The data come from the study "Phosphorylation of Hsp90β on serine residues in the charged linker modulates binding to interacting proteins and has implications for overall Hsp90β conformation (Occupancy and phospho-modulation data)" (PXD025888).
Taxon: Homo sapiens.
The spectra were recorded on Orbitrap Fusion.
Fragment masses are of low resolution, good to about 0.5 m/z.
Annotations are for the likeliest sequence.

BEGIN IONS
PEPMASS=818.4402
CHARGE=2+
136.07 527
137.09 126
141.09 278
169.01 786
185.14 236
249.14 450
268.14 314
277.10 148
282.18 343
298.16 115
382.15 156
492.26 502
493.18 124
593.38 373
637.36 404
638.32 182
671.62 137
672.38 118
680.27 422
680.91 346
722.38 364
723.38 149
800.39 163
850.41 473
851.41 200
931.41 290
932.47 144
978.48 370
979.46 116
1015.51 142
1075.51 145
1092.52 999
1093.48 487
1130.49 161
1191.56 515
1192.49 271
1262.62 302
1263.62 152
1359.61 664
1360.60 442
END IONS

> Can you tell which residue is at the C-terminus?
R, arginine.

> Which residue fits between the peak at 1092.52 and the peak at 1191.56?
The gap comes to 99.04. The residue that fits is valine (V), residue mass 99.07.

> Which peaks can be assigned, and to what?
185.14 (y(1)), 282.18 (y(2)), 492.26 (y(4)), 593.38 (y(5)), 722.38 (y(6)), 850.41 (y(7)), 978.48 (y(8)), 1092.52 (y(9)), 1191.56 (y(10)), 1262.62 (y(11)), 1359.61 (y(12)), 680.27 (y(12)(2+)), 277.10 (b(2)), 1075.51 (y(9)-NH3), 249.14 (a(2)), 1015.51 (a(9)), 136.07 (imm. Y), 493.18 (y(4) M+1), 723.38 (y(6) M+1), 851.41 (y(7) M+1), 979.46 (y(8) M+1), 1093.48 (y(9) M+1), 1192.49 (y(10) M+1), 1263.62 (y(11) M+1), 1360.60 (y(12) M+1)

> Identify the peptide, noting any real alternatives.
LYPAVNQQETPLPR[Label:13C(6)15N(4)]
Assignment confidence: 99%